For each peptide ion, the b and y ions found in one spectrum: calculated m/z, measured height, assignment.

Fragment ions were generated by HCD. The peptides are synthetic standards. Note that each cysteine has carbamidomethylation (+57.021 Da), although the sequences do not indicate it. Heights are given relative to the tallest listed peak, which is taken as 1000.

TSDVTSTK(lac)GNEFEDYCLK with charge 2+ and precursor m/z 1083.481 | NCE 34
<peaks>
147.113 : 133 "y1"
189.087 : 158 "b2"
260.197 : 149 "y2"
304.114 : 1000 "b3"
403.182 : 176 "b4"
504.230 : 73 "b5"
1274.536 : 187 "y10"
</peaks>

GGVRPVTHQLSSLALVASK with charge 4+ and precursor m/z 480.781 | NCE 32
<peaks>
147.113 : 624 "y1"
202.629 : 120 "y4(2+)"
214.119 : 50 "b3"
234.145 : 785 "y2"
259.171 : 188 "y5(2+)"
294.689 : 119 "y6(2+)"
305.182 : 941 "y3"
349.202 : 30 "b10(3+)"
402.727 : 97 "b8(2+)"
404.250 : 819 "y4"
407.223 : 193 "b12(3+)"
466.757 : 1000 "b9(2+)"
485.284 : 90 "y14(3+)"
517.334 : 599 "y5"
523.299 : 331 "b10(2+)"
566.341 : 47 "b6"
566.815 : 477 "b11(2+)"
588.372 : 688 "y6"
610.331 : 648 "b12(2+)"
666.873 : 308 "b13(2+)"
702.391 : 893 "b14(2+)"
758.933 : 43 "b15(2+)"
788.488 : 14 "y8"
804.448 : 265 "b8"
932.506 : 43 "b9"
</peaks>

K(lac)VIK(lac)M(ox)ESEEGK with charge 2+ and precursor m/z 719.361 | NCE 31
<peaks>
147.113 : 177 "y1"
204.134 : 405 "y2"
300.192 : 1000 "b2"
333.177 : 114 "y3"
413.276 : 278 "b3"
445.239 : 36 "b6(2+)"
462.219 : 79 "y4"
513.226 : 48 "y8(2+)"
549.251 : 153 "y5"
553.276 : 26 "b8(2+)"
569.768 : 43 "y9(2+)"
613.392 : 87 "b4"
678.294 : 123 "y6"
760.427 : 27 "b5"
825.329 : 427 "y7"
889.470 : 13 "b6"
976.502 : 13 "b7"
1025.446 : 360 "y8"
1138.530 : 501 "y9"
1234.587 : 18 "b9"
1237.598 : 94 "y10"
1291.609 : 11 "b10"
</peaks>

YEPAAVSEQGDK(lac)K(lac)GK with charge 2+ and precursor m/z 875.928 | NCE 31
<peaks>
147.113 : 222 "y1"
204.134 : 293 "y2"
293.113 : 382 "b2"
390.166 : 133 "b3"
404.250 : 88 "y3"
532.240 : 156 "b5"
604.366 : 248 "y4"
719.393 : 30 "y5"
729.875 : 999 "y13(2+)"
774.365 : 48 "b13(2+)"
776.415 : 376 "y6"
802.876 : 43 "b14(2+)"
847.383 : 20 "b8"
904.473 : 177 "y7"
1033.516 : 333 "y8"
1120.548 : 1000 "y9"
1219.616 : 743 "y10"
1290.654 : 227 "y11"
1361.691 : 149 "y12"
1458.743 : 18 "y13"
</peaks>

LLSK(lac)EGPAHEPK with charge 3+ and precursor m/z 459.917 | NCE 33
<peaks>
147.113 : 349 "y1"
187.108 : 152 "y3(2+)"
227.175 : 257 "b2"
244.166 : 1000 "y2"
314.207 : 57 "b3"
339.682 : 44 "y6(2+)"
368.193 : 62 "y7(2+)"
373.208 : 93 "y3"
510.267 : 201 "y4"
678.357 : 228 "y6"
735.378 : 561 "y7"
864.421 : 405 "y8"
</peaks>

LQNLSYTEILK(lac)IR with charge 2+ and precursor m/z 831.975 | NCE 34
<peaks>
175.119 : 138 "y1"
242.150 : 458 "b2"
288.203 : 77 "y2"
356.193 : 371 "b3"
469.277 : 38 "b4"
488.319 : 129 "y3"
556.309 : 8 "b5"
601.403 : 146 "y4"
714.487 : 154 "y5"
719.372 : 5 "b6"
820.420 : 4 "b7"
843.530 : 165 "y6"
944.578 : 447 "y7"
1107.641 : 501 "y8"
1194.673 : 1000 "y9"
1307.757 : 233 "y10"
1421.800 : 601 "y11"
1549.858 : 7 "y12"
</peaks>

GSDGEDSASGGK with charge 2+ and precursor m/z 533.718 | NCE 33
<peaks>
145.061 : 326 "b2"
147.113 : 139 "y1"
204.134 : 19 "y2"
260.088 : 241 "b3"
261.156 : 112 "y3"
404.178 : 168 "y9(2+)"
807.348 : 1000 "y9"
922.375 : 819 "y10"
</peaks>

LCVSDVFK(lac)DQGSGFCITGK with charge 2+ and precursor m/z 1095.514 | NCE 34
<peaks>
147.113 : 971 "y1"
204.134 : 674 "y2"
305.182 : 1000 "y3"
418.266 : 457 "y4"
725.365 : 916 "y6"
</peaks>

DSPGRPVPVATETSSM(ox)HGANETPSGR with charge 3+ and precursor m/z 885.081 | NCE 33
<peaks>
175.119 : 156 "y1"
203.066 : 72 "b2"
232.140 : 55 "y2"
319.172 : 81 "y3"
416.225 : 522 "y4"
513.242 : 578 "b5"
517.273 : 343 "y5"
539.288 : 89 "b11(2+)"
646.315 : 121 "y6"
673.791 : 78 "y13(2+)"
709.363 : 249 "b7"
760.358 : 305 "y7"
831.396 : 269 "y8"
883.412 : 87 "b17(2+)"
888.417 : 1000 "y9"
905.484 : 102 "b9"
976.521 : 182 "b10"
1025.476 : 406 "y10"
1068.984 : 89 "b21(2+)"
1206.611 : 294 "b12"
1259.543 : 68 "y12"
1481.723 : 67 "b15"
1628.758 : 107 "b16"
</peaks>

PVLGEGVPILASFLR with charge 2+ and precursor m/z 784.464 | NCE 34
<peaks>
175.119 : 182 "y1"
197.128 : 468 "b2"
288.203 : 23 "y2"
310.213 : 102 "b3"
367.234 : 66 "b4"
458.784 : 20 "y8(2+)"
496.277 : 48 "b5"
522.303 : 61 "y4"
553.298 : 80 "b6"
593.341 : 44 "y5"
652.366 : 43 "b7"
706.425 : 42 "y6"
819.509 : 19 "y7"
916.561 : 1000 "y8"
1015.630 : 45 "y9"
1072.651 : 266 "y10"
1201.694 : 83 "y11"
1258.715 : 369 "y12"
1371.799 : 327 "y13"
1470.868 : 26 "y14"
</peaks>